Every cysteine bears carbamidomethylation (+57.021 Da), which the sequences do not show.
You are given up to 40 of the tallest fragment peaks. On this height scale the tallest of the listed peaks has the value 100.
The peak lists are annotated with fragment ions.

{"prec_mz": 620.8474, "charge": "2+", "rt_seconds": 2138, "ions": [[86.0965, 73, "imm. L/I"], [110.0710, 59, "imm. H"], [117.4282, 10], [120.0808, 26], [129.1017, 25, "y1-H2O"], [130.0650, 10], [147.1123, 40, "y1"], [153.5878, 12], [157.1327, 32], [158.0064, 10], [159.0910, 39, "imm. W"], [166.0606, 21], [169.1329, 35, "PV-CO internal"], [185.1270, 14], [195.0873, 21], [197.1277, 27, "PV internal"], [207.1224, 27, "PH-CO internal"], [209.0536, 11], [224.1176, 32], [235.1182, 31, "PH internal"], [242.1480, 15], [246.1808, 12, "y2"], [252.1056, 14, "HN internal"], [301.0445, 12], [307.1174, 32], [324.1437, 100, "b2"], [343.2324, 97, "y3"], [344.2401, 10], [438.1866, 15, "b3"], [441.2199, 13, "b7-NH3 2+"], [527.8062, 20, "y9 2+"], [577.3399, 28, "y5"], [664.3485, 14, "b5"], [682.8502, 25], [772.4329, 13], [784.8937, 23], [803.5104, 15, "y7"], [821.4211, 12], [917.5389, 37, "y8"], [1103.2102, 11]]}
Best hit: WHNLLPHPVK [confident]
Molecular formula: C60H89N17O12 | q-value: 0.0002 | Protein: EfeO-type cupredoxin-like domain-containing protein (NITMOv2_4044, A0A0K2GHJ8) | Location: 57-66

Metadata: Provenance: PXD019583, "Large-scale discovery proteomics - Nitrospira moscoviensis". The analysed material came from Nitrospira moscoviensis. Proteins were cut into peptides with trypsin. The peptides were measured on Q Exactive.